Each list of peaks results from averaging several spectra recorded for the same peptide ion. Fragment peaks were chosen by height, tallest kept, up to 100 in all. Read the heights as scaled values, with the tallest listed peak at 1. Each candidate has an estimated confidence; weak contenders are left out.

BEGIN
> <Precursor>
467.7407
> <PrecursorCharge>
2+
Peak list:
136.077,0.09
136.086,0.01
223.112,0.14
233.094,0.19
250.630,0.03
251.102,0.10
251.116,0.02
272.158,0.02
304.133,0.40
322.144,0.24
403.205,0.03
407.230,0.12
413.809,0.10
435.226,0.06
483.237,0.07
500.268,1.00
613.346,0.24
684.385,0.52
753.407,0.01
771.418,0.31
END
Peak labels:
y4	403.205
y5 +P	500.268
y5++	250.630
y6 +L	613.346
y7 +A	684.385
y8 +S	771.418
b2 +YS	251.102
b3 +A	322.144
b4 +L	435.226
y5-NH3	483.237
y8-H2O	753.407
b2-H2O	233.094
b3-H2O	304.133
a2	223.112
a4	407.230
internal-SAL	272.158
immonium Y	136.077
Rank 1: YSALPNGGR (0.99)
Intensity explained: 97%
Bonds covered: 5 of 8
Stretches of unproven order: N6-R9

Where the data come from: This sample is of Zea mays origin. Fragmentation by CID.